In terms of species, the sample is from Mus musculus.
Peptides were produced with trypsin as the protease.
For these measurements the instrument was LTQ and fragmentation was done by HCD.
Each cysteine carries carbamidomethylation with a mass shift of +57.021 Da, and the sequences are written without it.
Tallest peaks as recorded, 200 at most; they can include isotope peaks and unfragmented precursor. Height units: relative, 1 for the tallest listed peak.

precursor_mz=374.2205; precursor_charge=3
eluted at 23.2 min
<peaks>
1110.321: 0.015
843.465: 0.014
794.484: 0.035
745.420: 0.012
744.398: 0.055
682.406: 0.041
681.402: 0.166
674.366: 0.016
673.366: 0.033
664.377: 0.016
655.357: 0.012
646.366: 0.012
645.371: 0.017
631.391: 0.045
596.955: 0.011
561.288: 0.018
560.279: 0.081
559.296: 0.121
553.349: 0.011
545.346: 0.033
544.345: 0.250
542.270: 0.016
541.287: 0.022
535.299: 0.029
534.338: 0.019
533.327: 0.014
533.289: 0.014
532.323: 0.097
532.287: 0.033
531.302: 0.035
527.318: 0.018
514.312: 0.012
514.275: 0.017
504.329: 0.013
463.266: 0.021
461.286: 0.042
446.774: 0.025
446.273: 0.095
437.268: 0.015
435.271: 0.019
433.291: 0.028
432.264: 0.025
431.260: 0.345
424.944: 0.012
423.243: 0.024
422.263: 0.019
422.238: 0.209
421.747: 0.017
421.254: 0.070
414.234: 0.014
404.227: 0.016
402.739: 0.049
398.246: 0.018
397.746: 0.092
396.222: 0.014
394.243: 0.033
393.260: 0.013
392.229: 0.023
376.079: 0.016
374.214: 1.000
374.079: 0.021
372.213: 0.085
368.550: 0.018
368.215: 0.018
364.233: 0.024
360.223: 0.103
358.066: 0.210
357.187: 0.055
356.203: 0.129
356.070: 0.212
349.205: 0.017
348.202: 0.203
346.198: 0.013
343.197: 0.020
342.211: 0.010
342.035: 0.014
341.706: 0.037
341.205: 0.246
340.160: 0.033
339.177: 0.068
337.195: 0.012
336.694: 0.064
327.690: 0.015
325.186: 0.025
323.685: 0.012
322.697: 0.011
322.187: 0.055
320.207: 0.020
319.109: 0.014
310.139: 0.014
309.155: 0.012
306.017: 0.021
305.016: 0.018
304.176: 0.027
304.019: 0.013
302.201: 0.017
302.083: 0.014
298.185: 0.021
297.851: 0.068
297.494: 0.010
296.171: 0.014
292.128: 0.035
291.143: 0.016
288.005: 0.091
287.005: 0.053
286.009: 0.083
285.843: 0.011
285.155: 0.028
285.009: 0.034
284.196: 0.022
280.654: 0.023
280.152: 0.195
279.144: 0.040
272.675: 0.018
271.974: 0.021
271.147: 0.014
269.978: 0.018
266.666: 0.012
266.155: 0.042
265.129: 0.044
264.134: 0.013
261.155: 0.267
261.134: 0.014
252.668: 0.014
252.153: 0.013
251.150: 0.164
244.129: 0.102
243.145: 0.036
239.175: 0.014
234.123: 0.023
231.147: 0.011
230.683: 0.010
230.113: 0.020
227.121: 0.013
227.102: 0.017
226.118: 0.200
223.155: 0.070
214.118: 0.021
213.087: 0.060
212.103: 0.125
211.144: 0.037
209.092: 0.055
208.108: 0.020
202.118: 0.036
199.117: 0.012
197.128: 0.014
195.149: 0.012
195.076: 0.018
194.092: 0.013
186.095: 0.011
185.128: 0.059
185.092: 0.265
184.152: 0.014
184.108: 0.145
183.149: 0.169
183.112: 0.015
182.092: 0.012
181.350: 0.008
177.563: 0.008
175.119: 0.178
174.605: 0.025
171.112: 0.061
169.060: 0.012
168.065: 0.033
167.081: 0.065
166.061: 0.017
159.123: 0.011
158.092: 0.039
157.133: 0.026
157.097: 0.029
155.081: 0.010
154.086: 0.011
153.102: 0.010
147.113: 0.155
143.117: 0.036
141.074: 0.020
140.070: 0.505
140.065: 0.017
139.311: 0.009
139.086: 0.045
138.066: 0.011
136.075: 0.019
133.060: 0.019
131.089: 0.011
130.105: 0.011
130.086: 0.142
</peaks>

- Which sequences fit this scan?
  QTPLHIAVNK - 99%

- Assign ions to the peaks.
  147.113	y1+
261.155	y2+
360.223	y3+
431.260	y4+
544.345	y5+
272.675	y5++
681.402	y6+
341.205	y6++
794.484	y7+
397.746	y7++
446.273	y8++
297.851	y8+++
230.113	b2+
130.086	y1-NH3+
243.145	y2-H2O+
244.129	y2-NH3+
342.211	y3-H2O+
343.197	y3-NH3+
414.234	y4-NH3+
527.318	y5-NH3+
664.377	y6-NH3+
212.103	b2-H2O+
213.087	b2-NH3+
309.155	b3-H2O+
310.139	b3-NH3+
422.238	b4-H2O+
559.296	b5-H2O+
560.279	b5-NH3+
280.152	b5-H2O++
673.366	b6-NH3+
336.694	b6-H2O++
744.398	b7-NH3+
372.213	b7-H2O++
843.465	b8-NH3+
421.747	b8-H2O++
202.118	a2+
368.215	parent-H2O+++
143.117	int AV-CO
157.133	int IA-CO
171.112	int AV
183.149	int PL-CO
185.128	int IA
211.144	int PL
214.118	int VN
223.155	int LH-CO
251.150	int LH
284.196	int IAV
285.155	int AVN
322.187	int HIA
348.202	int PLH
364.233	int LHI
421.254	int HIAV
435.271	int LHIA
461.286	int PLHI
532.323	int PLHIA
631.391	int PLHIAV
131.089	y1-NH3+ isotope
184.152	int PL-CO isotope
252.153	int LH isotope
280.654	b5-H2O++ isotope
298.185	y8+++ isotope
337.195	b6-H2O++ isotope
341.706	y6++ isotope
349.205	int PLH isotope
368.550	parent-H2O+++ isotope
398.246	y7++ isotope
423.243	b4-H2O+ isotope
432.264	y4+ isotope
446.774	y8++ isotope
533.327	int PLHIA isotope
545.346	y5+ isotope
674.366	b6-NH3+ isotope
682.406	y6+ isotope